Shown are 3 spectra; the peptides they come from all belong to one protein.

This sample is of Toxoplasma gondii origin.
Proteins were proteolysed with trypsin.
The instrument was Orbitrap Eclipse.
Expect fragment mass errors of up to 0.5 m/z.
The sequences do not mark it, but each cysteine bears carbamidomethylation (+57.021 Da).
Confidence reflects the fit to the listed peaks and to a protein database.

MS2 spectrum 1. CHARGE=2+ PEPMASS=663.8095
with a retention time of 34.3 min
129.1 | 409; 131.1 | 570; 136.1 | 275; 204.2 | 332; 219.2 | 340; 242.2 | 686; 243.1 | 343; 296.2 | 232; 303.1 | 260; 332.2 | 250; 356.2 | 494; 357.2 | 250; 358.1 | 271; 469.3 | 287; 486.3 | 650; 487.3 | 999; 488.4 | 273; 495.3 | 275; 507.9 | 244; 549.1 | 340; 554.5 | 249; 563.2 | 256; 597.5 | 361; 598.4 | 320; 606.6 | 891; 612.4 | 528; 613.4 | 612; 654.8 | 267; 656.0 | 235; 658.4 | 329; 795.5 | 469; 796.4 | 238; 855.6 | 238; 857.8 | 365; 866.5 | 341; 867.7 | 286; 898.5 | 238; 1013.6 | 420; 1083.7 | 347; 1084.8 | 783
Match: DPTFAHYYGAGK (secure)
Fragment ions:
204.2 → y2
332.2 → y4
495.3 → y5
658.4 → y6
795.5 → y7
866.5 → y8
1013.6 → y9
606.6 → y11^2
129.1 → y1-18
296.2 → b3-18
654.8 → prec-18^2
136.1 → imm. Y
796.4 → y7 iso1

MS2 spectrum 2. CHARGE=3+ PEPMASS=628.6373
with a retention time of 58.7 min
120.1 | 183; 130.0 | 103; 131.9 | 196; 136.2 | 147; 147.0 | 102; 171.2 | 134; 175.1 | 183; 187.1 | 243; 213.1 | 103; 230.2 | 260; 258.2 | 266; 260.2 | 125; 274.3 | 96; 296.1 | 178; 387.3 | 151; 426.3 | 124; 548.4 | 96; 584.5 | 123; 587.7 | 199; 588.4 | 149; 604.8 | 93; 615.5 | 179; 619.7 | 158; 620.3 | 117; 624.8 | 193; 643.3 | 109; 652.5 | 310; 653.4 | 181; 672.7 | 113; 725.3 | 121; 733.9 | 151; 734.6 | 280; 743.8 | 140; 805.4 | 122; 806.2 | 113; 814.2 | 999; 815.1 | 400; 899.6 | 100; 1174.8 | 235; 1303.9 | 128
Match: AWCYESESQKLDIVR (secure)
Fragment ions:
175.1 → y1
274.3 → y2
387.3 → y3
615.5 → y5
743.8 → y6
1174.8 → y10
1303.9 → y11
652.5 → y11^2
733.9 → y12^2
814.2 → y13^2
258.2 → b2
230.2 → a2
136.2 → imm. Y

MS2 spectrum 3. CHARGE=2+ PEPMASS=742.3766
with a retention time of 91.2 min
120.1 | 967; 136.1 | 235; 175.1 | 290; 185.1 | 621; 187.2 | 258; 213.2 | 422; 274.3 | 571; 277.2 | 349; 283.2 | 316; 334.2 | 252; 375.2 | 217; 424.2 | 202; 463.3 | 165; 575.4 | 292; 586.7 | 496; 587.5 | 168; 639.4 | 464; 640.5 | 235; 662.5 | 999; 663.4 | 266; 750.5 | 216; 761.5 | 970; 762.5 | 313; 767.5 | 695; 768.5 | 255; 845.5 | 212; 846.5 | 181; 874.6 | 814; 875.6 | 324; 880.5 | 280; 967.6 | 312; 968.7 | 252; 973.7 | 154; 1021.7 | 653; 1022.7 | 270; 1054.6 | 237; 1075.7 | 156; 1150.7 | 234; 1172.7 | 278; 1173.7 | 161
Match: GEFEFLVSSLAER (secure)
Fragment ions:
175.1 → y1
375.2 → y3
575.4 → y5
662.5 → y6
761.5 → y7
874.6 → y8
1021.7 → y9
1150.7 → y10
187.2 → b2
334.2 → b3
463.3 → b4
120.1 → imm. F
663.4 → y6 iso1
762.5 → y7 iso1
875.6 → y8 iso1
1022.7 → y9 iso1

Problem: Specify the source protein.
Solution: Uncharacterized protein (TGME49_209490, S8F8V2).

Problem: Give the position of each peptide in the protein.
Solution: GEFEFLVSSLAER (7-19), DPTFAHYYGAGK (42-53), AWCYESESQKLDIVR (353-367).

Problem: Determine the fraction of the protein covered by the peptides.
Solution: Sequence coverage is 8% (40 of 505 residues).